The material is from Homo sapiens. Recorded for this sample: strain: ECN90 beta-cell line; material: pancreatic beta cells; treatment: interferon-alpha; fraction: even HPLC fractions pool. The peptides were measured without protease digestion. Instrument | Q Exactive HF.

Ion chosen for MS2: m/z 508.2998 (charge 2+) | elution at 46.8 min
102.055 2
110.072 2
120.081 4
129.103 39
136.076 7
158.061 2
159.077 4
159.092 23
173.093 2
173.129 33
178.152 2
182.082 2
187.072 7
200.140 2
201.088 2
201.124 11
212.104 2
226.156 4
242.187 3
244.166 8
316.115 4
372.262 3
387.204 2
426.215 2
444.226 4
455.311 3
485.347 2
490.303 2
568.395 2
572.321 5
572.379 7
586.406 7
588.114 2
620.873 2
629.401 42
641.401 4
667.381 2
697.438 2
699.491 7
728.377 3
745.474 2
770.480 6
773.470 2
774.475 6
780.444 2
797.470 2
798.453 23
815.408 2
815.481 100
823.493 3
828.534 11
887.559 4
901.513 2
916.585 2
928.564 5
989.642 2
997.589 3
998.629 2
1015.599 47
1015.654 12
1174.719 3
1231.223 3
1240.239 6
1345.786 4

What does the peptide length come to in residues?
9 amino acid residues.

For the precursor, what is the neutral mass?
Take the m/z, subtract 1.00728, multiply what remains by 2, and you get 1014.585 Da.

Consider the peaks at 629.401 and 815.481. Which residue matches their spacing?
It works out to 186.080, which fits tryptophan (W) (residue mass 186.079).

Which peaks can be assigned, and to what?
y2: 244.166
y3: 372.262
y4: 485.347
y5: 572.379
y6: 629.401
y7: 815.481
y8: 928.564
b2: 201.124
b3: 387.204
b4: 444.226
y1-H2O: 129.103
y2-H2O: 226.156
y7-H2O: 797.470
y7-NH3: 798.453
b4-H2O: 426.215
a2: 173.129
p: 1015.599
int(LK): 242.187
imm. W: 159.092

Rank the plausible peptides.
SLWGSLKPK
Chance of being right: 0.99
Likely also present: GEELGRLKL/2 at m/z 507.80, with b2 187.072, b3 316.115, y5 586.406, y6 699.491, y7 828.534